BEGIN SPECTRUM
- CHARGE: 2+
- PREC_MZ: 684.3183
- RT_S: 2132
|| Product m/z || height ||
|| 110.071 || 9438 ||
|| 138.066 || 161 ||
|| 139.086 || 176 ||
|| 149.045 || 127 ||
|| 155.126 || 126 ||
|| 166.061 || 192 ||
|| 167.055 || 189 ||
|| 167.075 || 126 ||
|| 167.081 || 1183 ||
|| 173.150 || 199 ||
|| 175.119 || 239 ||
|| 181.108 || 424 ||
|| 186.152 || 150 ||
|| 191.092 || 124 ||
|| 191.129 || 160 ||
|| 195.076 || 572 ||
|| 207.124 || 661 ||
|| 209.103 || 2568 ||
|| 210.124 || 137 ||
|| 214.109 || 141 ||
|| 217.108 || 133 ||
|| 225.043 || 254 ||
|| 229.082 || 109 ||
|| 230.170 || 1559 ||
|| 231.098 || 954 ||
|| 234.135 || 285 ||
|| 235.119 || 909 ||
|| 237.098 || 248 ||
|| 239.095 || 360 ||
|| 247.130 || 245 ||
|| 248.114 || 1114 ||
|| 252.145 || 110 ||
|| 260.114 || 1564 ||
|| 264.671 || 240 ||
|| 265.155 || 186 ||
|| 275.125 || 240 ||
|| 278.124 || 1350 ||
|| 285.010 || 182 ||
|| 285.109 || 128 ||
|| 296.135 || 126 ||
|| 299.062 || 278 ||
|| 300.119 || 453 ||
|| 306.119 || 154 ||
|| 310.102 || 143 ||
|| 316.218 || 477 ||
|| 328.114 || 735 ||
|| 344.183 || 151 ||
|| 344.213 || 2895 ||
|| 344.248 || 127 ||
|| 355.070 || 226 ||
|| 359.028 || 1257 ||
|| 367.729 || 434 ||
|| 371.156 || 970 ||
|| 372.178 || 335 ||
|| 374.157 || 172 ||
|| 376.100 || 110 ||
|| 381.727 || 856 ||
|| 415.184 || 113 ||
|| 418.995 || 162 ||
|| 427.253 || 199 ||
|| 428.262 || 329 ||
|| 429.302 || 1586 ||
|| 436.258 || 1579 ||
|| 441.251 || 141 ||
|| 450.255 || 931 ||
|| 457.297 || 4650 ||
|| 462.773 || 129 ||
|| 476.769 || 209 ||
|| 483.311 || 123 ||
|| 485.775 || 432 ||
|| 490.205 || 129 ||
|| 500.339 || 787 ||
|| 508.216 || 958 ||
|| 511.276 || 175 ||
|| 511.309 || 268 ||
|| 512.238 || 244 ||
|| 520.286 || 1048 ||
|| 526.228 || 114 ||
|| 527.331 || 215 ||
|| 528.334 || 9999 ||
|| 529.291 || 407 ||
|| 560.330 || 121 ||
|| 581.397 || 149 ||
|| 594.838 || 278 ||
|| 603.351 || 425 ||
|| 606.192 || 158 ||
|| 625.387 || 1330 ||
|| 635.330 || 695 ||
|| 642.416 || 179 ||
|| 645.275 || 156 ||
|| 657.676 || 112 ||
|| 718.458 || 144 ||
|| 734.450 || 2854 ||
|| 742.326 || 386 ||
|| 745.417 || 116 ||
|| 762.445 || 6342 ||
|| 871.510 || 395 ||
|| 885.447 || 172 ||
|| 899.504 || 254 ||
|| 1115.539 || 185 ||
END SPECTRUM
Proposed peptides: {"[TMT6plex]-NLAPHHAS[Phospho]PD": "high"}
Modified residues: a TMT 6/10/11-plex tag on the N-terminus and phosphorylation on S8
Chemical formula: C53[13C]4H88N16[15N]O20P
Monoisotopic mass: 1366.6234 Da
Error: -1.0 ppm
Intensity explained: 74%
Bonds covered: 8 of 9
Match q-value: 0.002
Cleavage: one end was not made by the enzyme
What each peak is:
immonium H 110.071
HA-CO internal 181.108
PH-CO internal 207.124
HA internal 209.103
intact tag 230.170
y(2) 231.098
PH internal 235.119
HH-CO internal 247.130
HH internal 275.125
y(3)-H3PO4 300.119
a(1) 316.218
b(1) 344.213
y(4)-H3PO4 371.156
PHH internal 372.178
HAS[Phospho] internal 376.100
b(5)(2+) 381.727
a(2) 429.302
b(6)-H2O(2+) 441.251
b(6)(2+) 450.255
b(2) 457.297
b(7)-H2O(2+) 476.769
b(7)(2+) 485.775
a(3) 500.339
y(5)-H3PO4 508.216
b(3)-NH3 511.309
b(8)-H3PO4(2+) 520.286
b(3) 528.334
y(5) 606.192
b(4) 625.387
p-H3PO4(2+) 635.330
y(6)-H3PO4 645.275
a(5) 734.450
y(7)-H3PO4 742.326
b(5)-NH3 745.417
b(5) 762.445
a(6) 871.510
b(6) 899.504

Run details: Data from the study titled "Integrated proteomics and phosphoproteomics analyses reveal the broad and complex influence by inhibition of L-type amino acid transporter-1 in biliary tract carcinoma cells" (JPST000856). The sample was sourced from Homo sapiens. Experimental condition: strain: HuCCT1; material: biliary tract cancer cells; extract: IMAC phosphopeptide enrichment. Proteolysis: trypsin. Instrument | Q Exactive.